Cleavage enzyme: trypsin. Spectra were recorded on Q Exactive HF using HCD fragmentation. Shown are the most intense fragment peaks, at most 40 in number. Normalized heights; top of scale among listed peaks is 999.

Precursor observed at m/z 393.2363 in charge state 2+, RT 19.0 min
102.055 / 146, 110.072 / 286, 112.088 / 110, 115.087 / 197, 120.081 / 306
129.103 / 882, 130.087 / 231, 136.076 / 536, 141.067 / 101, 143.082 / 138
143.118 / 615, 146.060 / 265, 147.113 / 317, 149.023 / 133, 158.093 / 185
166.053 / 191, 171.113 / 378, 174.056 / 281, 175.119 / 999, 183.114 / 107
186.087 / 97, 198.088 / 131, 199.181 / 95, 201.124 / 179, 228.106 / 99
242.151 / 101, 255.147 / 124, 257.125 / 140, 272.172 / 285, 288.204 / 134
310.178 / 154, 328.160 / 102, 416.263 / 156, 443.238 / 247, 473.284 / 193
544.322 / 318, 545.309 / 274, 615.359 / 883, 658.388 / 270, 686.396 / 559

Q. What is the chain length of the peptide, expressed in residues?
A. It has 8 residues.

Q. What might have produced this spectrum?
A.
#1 VAAANALR	95%

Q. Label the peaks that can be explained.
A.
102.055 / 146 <?>, 110.072 / 286 <?>, 112.088 / 110 <imm(R-NH3)>, 115.087 / 197 <?>, 120.081 / 306 <?>
129.103 / 882 <?>, 130.087 / 231 <?>, 136.076 / 536 <?>, 141.067 / 101 <?>, 143.082 / 138 <?>
143.118 / 615 <a2>, 146.060 / 265 <?>, 147.113 / 317 <?>, 149.023 / 133 <?>, 158.093 / 185 <y1-NH3>
166.053 / 191 <?>, 171.113 / 378 <b2>, 174.056 / 281 <?>, 175.119 / 999 <y1>, 183.114 / 107 <?>
186.087 / 97 <?>, 198.088 / 131 <?>, 199.181 / 95 <?>, 201.124 / 179 <?>, 228.106 / 99 <?>
242.151 / 101 <b3>, 255.147 / 124 <?>, 257.125 / 140 <int AAN>, 272.172 / 285 <?>, 288.204 / 134 <y2>
310.178 / 154 <?>, 328.160 / 102 <int AAAN>, 416.263 / 156 <?>, 443.238 / 247 <?>, 473.284 / 193 <y4>
544.322 / 318 <y5>, 545.309 / 274 <?>, 615.359 / 883 <y6>, 658.388 / 270 <?>, 686.396 / 559 <y7>

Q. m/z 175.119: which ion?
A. The identity of the m/z 175.119 peak is y1: the last residue (R), charge 1+.

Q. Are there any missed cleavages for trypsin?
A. No missed sites.